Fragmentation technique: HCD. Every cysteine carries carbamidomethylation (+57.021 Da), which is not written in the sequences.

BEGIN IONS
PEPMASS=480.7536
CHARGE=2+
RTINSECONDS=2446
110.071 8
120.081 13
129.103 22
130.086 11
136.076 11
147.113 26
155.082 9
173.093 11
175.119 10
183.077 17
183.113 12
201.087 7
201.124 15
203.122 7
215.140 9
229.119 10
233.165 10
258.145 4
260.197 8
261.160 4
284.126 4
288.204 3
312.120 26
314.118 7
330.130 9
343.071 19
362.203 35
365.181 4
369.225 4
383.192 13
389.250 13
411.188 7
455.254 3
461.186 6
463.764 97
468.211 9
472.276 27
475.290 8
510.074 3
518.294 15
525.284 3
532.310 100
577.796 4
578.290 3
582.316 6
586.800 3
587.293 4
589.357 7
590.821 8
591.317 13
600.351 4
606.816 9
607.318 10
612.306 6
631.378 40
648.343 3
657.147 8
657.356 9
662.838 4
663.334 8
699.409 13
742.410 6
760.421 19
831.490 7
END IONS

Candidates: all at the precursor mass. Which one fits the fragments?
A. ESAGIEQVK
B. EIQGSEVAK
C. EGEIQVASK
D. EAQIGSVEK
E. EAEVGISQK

Answer E: EAEVGISQK.

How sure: 99%
Ions assigned: 129.103 y1-H2O+, 130.086 y1-NH3+, 147.113 y1+, 173.093 a2+, 183.077 b2-H2O+, 183.113 int(IS-H2O), 201.087 b2+, 201.124 int(IS), 229.119 int(EV), 258.145 y2-NH3+, 312.120 b3-H2O+, 330.130 b3+, 362.203 y3+, 411.188 b4-H2O+, 468.211 b5-H2O+, 475.290 y4+, 532.310 y5+, 631.378 y6+, 742.410 y7-H2O+, 760.421 y7+